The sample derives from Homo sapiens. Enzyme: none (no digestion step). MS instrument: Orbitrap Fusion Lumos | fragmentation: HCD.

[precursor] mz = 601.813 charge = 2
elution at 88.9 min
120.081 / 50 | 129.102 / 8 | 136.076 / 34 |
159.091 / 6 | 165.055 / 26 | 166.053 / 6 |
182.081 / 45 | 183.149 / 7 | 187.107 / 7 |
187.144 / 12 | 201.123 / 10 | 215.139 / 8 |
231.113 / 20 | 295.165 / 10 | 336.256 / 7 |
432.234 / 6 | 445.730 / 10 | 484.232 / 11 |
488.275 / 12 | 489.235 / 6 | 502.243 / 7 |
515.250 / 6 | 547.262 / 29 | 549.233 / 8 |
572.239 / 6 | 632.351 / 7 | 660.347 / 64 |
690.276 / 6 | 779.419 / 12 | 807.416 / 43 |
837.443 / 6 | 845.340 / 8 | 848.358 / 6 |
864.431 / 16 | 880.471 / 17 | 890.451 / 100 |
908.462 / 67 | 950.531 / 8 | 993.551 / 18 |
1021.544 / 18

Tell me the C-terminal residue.
Tyrosine, written Y.

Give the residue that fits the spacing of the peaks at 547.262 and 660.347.
It works out to 113.085, which fits leucine or isoleucine (L/I) (residue mass 113.084).

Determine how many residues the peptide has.
The peptide is 9 residues long.

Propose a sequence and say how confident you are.
RQDFIFTIY (confidence 0.99)

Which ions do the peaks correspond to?
* 120.08 = immonium F
* 136.08 = immonium Y
* 182.08 = y1
* 187.14 = int. TI-CO
* 215.14 = int. TI
* 295.17 = y2
* 445.73 = b7-H2O^2
* 547.26 = b4
* 632.35 = a5
* 660.35 = b5
* 779.42 = a6
* 807.42 = b6
* 880.47 = a7
* 890.45 = b7-H2O
* 908.46 = b7
* 993.55 = a8
* 1021.54 = b8